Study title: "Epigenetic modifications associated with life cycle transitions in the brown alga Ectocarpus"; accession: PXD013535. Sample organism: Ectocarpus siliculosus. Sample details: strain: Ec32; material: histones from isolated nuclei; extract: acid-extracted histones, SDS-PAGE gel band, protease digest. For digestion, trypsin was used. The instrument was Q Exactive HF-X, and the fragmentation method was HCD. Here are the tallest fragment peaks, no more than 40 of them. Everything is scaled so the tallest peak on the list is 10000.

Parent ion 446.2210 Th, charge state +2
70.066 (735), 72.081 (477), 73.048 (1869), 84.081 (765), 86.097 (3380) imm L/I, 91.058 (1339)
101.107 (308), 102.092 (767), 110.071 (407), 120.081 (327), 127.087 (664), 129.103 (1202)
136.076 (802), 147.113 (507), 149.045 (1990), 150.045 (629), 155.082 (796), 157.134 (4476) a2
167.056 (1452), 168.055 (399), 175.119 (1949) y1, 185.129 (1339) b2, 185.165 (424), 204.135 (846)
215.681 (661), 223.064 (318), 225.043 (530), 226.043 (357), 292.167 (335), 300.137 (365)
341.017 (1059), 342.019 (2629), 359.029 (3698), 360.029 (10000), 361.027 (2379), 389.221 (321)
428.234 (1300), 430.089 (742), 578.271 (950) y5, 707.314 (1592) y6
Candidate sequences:
#1 AIESMNAR (90%)
Modified residues: none
Mass error: -0.6 ppm
Backbone bonds with an ion: 3 of 7
Protein match: Ribosomal protein rpl30 (Esi_0043_0146, D8LN84)
Residues the ladder does not order: A1-I2, S4-A7